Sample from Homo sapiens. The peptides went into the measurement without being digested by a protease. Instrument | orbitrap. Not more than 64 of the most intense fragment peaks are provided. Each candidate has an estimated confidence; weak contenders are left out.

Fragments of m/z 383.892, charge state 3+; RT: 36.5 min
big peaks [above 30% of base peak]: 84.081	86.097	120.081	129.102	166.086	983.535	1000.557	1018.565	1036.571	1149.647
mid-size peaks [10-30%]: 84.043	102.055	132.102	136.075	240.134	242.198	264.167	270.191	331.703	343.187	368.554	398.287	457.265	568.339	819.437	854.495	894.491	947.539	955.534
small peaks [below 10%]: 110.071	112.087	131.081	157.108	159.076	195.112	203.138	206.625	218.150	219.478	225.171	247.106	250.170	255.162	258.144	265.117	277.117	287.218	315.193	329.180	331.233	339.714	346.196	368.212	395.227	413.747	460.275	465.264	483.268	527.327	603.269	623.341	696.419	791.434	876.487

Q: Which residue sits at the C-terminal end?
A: Leucine or isoleucine [L/I].

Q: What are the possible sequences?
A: RLKEYEKAL - 99%

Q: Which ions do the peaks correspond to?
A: 86.097 [imm(L/I)], 84.081 [imm(K-NH3)], 1018.565 [b8], 1000.557 [b8-H2O], 136.075 [imm(Y)], 398.287 [b3], 132.102 [y1], 819.437 [b6], 947.539 [b7], 270.191 [b2], 102.055 [imm(E)], 264.167 [b4++], 242.198 [a2], 84.043 [imm(E-H2O)], 527.327 [b4], 255.162 [b4-H2O++], 460.275 [y4], 331.233 [y3], 623.341 [y5], 465.264 [b7-H2O++], 112.087 [imm(R-NH3)], 203.138 [y2], 329.180 [int(EKA)], 791.434 [a6]

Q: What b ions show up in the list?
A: b2, b3, b4, b6, b7 and b8.

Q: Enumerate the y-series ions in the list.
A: y1, y2, y3, y4 and y5.